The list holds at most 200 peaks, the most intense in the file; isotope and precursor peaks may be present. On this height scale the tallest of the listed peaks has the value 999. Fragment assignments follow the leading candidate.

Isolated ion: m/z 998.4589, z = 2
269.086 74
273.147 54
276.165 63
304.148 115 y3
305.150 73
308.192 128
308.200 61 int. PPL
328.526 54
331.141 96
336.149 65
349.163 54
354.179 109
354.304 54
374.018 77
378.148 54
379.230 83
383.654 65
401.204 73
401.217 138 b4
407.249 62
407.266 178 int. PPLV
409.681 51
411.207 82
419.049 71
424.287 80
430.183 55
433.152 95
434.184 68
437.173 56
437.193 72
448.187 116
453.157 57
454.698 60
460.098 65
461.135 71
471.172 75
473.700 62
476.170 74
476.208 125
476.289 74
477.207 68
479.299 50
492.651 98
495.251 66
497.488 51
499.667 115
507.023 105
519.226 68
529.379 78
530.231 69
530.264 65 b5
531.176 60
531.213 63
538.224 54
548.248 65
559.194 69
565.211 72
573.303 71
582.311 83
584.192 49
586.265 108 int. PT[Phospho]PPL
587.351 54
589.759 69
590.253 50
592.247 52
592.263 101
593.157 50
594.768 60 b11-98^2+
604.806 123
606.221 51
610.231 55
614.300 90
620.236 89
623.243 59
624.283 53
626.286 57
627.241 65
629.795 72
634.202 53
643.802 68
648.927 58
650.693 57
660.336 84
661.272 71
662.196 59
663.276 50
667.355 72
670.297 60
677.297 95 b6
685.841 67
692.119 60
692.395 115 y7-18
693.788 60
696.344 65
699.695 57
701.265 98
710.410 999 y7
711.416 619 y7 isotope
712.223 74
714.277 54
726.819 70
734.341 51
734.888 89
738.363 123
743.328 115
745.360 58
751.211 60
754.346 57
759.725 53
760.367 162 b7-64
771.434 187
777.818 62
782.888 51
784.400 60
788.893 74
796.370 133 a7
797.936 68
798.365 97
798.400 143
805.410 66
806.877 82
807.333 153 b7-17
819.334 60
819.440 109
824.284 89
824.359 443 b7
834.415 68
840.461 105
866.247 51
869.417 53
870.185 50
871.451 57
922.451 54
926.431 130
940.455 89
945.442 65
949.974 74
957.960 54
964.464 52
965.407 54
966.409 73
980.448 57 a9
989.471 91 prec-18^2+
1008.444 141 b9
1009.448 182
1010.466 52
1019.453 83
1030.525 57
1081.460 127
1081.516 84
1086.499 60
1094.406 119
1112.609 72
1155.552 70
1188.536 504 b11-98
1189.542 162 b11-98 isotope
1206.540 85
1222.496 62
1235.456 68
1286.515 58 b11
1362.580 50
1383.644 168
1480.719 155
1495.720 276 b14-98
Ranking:
#1 SKNAEM[Oxidation]FPSPT[Phospho]PPLVSPT	leaning
#2 SKNAEM[Oxidation]FPS[Phospho]PTPPLVSPT	doubtful
Localization is not certain.
Measured neutral mass: 1994.903 Da

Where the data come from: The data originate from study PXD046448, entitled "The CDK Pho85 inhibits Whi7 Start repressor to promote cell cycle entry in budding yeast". The analysed material came from Saccharomyces cerevisiae. Sample details: genotype: pho85 deletion; method: TiO2 phospho enrichment, timsTOF Flex ddaPASEF. Digestion protease: trypsin.